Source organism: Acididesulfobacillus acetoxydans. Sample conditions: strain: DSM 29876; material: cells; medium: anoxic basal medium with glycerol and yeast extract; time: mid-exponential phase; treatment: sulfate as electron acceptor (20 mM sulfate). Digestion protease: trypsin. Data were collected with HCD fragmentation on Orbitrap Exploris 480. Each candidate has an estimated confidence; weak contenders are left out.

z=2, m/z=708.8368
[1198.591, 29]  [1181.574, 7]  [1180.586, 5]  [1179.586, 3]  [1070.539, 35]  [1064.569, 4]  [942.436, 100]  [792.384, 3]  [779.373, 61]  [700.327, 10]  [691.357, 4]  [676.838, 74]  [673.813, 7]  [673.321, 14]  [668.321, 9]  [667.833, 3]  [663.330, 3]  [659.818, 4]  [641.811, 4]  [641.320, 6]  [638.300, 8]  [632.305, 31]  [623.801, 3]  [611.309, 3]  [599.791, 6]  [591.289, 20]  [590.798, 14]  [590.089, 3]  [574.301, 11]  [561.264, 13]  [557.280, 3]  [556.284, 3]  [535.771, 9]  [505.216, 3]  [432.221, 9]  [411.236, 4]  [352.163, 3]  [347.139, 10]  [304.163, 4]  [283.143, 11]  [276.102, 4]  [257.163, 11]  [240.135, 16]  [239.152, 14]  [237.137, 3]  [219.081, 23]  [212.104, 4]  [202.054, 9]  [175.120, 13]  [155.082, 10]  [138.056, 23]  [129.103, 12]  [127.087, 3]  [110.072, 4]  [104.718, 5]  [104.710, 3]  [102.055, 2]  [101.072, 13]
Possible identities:
1. AM(ox)QKYFAEQER | almost certain
Theoretical neutral mass: 1415.6503 Da
Precursor mass error: +6.1 ppm
Backbone bonds with an ion: 10 of 10
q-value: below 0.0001
Source protein: Transcription termination/antitermination protein NusA (nusA, A0A8S0X0F1)
Precursor neutral mass: 1415.659 Da
Interpreted peaks:
* 942.436 = y7+
* 676.838 = prec-CH4SO++
* 779.373 = y6+
* 1070.539 = y8+
* 632.305 = y5+
* 1198.591 = y9+
* 219.081 = b2+
* 591.289 = y9-NH3++
* 590.798 = y9-H2O++
* 673.321 = y10++
* 101.072 = immonium Q
* 175.120 = y1+
* 561.264 = y4+
* 283.143 = b3-CH4SO+
* 574.301 = b5-CH4SO+
* 257.163 = QK internal
* 155.082 = b2-CH4SO+
* 347.139 = b3+
* 700.327 = prec-NH3++
* 535.771 = y8++
* 432.221 = y3+
* 638.300 = b5+
* 1181.574 = y9-NH3+
* 641.320 = y10-CH4SO++
* 1180.586 = y9-H2O+
* 411.236 = b4-CH4SO+
* 276.102 = M(ox)Q internal
* 304.163 = y2+
* 102.055 = immonium E